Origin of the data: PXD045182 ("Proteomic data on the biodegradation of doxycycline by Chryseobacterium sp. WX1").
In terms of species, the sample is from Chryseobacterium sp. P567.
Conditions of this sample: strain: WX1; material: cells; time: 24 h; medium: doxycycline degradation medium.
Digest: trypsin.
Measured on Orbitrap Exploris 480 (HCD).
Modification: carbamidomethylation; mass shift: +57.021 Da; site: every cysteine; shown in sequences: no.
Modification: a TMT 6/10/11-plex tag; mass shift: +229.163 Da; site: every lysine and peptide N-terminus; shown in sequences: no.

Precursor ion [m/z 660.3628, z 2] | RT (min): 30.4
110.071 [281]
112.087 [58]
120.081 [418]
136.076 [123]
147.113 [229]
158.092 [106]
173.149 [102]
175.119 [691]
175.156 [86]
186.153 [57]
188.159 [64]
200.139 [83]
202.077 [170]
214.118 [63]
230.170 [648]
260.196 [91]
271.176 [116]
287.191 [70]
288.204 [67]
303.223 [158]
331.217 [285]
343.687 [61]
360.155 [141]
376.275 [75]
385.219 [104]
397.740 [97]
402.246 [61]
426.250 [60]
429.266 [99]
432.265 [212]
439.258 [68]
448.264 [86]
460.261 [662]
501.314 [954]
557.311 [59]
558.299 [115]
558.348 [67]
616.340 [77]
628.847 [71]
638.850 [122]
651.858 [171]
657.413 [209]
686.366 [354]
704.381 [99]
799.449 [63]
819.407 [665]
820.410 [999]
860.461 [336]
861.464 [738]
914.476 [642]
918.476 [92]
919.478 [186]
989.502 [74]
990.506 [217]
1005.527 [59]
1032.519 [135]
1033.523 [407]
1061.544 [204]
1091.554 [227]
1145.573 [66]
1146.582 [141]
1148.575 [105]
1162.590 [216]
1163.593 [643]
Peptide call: TEPFDVNIR, almost certain, 99%
Chemical formula: C56[13C]4H95N14[15N]O18; Calculated monoisotopic mass: 1318.7084 Da; Error: +2.0 ppm; Matched intensity: 47%; Bonds covered: 8 of 8; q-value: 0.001; Residues the ladder does not order: none
Peak identities: [(501.314, "y4"), (175.119, "y1"), (819.407, "b5"), (460.261, "b2"), (230.170, "tag ion"), (120.081, "immonium F"), (686.366, "b4-H2O"), (860.461, "y7"), (331.217, "b1"), (432.265, "a2"), (303.223, "a1"), (360.155, "internal PFD"), (1032.519, "b7"), (271.176, "y2-NH3"), (158.092, "y1-NH3"), (385.219, "y3-NH3"), (704.381, "b4"), (918.476, "b6"), (616.340, "y5"), (989.502, "y8"), (288.204, "y2"), (214.118, "internal VN"), (402.246, "y3"), (557.311, "b3"), (112.087, "immonium R-NH3")]